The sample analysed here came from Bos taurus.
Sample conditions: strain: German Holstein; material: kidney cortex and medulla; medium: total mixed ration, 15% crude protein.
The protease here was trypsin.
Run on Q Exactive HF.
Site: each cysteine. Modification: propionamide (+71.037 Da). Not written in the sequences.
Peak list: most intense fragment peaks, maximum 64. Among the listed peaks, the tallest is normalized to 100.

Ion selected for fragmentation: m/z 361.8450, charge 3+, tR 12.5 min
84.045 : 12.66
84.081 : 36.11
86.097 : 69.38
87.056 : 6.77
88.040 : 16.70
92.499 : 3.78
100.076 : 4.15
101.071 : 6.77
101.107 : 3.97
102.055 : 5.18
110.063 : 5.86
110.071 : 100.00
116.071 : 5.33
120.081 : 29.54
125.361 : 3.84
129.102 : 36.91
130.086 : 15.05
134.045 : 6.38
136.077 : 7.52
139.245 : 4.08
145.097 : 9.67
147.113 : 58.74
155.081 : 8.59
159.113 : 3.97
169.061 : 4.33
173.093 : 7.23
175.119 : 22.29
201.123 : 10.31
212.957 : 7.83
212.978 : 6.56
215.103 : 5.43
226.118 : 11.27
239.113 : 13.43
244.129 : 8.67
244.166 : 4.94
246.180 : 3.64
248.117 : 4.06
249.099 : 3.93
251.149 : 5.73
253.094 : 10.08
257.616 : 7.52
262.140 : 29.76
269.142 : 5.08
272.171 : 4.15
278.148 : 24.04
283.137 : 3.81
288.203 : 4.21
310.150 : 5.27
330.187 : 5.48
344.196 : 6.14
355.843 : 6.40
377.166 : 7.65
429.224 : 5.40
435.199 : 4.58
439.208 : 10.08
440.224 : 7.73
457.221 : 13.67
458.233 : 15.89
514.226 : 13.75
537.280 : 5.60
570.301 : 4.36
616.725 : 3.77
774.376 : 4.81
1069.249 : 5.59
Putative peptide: HTAFIHDKN[Deamidated]
Probability correct: 0.99
Runners-up: none in contention
Modified residues: deamidation on N9 | Elemental formula: C48H70N14O15 | Monoisotopic mass: 1082.5145 Da | Explained intensity: 55% | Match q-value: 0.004 | Source protein: Phosphopantothenate--cysteine ligase (PPCS, A0A3S5ZP75)
Peak annotations:
ion	m/z
immonium K-NH3	84.081
immonium L/I	86.097
immonium D	88.040
immonium K	101.107
immonium H	110.071
immonium F	120.081
y1	134.045
internal-TA-CO	145.097
internal-TA-H2O	155.081
internal-TA	173.093
b2	239.113
y2-H2O	244.129
y4-NH3²⁺	249.099
internal-IH	251.149
internal-HD	253.094
y4²⁺	257.616
y2	262.140
b3	310.150
precursor-H2O³⁺	355.843
y3	377.166
a4	429.224
b4-H2O	439.208
b4	457.221
y4	514.226
b5	570.301
y6	774.376